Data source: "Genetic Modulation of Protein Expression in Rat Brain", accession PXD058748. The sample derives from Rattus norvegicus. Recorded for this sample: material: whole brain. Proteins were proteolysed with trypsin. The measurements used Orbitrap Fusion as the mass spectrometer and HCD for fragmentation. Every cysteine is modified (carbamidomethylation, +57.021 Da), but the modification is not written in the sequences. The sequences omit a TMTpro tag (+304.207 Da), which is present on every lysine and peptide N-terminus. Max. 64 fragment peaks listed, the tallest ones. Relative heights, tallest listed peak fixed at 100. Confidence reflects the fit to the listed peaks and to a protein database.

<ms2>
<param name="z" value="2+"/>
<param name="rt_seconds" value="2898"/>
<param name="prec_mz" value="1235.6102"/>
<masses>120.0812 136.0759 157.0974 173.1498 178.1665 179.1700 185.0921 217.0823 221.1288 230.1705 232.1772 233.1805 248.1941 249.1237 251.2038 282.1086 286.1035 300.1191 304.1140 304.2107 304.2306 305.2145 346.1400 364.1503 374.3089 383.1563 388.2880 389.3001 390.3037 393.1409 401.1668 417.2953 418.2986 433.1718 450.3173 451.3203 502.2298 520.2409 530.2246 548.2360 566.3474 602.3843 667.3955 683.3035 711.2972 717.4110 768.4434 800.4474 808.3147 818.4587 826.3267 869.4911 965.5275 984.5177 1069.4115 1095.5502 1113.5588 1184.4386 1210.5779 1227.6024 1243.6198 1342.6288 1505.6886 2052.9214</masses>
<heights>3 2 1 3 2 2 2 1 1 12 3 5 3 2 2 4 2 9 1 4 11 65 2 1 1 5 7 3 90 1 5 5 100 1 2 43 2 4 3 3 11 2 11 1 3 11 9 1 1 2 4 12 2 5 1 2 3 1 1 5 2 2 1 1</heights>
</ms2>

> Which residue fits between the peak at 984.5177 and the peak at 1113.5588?
The gap equals 129.0411 and corresponds to glutamate (E), which has a residue mass of 129.0426.

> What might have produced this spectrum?
IPSDTFYDNEDTTTDK - 0.99

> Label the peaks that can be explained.
m/z 120.0812: immonium F
m/z 136.0759: immonium Y
m/z 157.0974: PS-CO internal
m/z 185.0921: PS internal
m/z 217.0823: DT internal
m/z 221.1288: TF-CO internal
m/z 249.1237: TF internal
m/z 282.1086: PSD-H2O internal
m/z 286.1035: SDT-H2O internal
m/z 300.1191: PSD internal
m/z 304.1140: SDT internal
m/z 305.2145: intact tag
m/z 346.1400: DTF-H2O internal
m/z 364.1503: DTF internal
m/z 390.3037: a1
m/z 393.1409: YDN internal
m/z 401.1668: PSDT internal
m/z 418.2986: b1
m/z 451.3203: y1
m/z 548.2360: PSDTF internal
m/z 566.3474: y2
m/z 602.3843: b3
m/z 667.3955: y3
m/z 711.2972: PSDTFY internal
m/z 717.4110: b4
m/z 768.4434: y4
m/z 800.4474: b5-H2O
m/z 818.4587: b5
m/z 869.4911: y5
m/z 965.5275: b6
m/z 984.5177: y6
m/z 1095.5502: y7-H2O
m/z 1113.5588: y7
m/z 1210.5779: y8-NH3
m/z 1227.6024: y8
m/z 1243.6198: b8
m/z 1342.6288: y9
m/z 1505.6886: y10
m/z 2052.9214: y15

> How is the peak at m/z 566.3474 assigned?
Peak m/z 566.3474 -> y2: the last 2 residues (DK), charge 1+.

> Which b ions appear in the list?
b1, b3, b4, b5, b6 and b8.